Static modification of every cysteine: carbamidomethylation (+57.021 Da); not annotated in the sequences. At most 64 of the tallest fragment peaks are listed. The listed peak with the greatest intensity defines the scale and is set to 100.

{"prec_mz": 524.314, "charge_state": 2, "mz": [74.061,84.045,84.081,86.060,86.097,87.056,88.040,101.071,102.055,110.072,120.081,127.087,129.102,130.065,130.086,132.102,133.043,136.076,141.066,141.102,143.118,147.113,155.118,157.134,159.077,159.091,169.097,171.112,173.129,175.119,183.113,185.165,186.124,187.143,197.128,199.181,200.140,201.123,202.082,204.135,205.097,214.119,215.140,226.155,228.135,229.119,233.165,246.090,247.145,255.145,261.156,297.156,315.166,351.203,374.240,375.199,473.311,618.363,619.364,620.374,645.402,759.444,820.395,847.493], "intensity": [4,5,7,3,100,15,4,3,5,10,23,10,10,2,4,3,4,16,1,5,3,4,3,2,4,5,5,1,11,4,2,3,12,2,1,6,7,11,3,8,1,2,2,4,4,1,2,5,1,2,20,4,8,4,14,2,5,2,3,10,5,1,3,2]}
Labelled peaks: y1 +K at 147.113, y4 +LVN at 473.311, b2 +LF at 261.156, b3 +N at 375.199, y1-H2O at 129.102, y1-NH3 at 130.086, a2 at 233.165, int(NTV-H2O) at 297.156, int(NTV) at 315.166, T immonium at 74.061, K-NH3 immonium at 84.081, L/I immonium at 86.097, N immonium at 87.056, F immonium at 120.081
Potential peptides: {"LFNTVLVNK": 0.95}
PTMs: none
Bonds covered: 4 of 8
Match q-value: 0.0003
Protein's organism: Mus musculus
Observed mass: 1046.613 Da

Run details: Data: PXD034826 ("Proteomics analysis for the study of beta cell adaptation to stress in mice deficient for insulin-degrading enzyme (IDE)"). This one is from Mus musculus. The sample: strain: NOD; material: pancreatic islets. Digest: trypsin. These spectra were measured on timsTOF. Where isotope peaks gave a fragment's charge, it was converted to its singly charged m/z.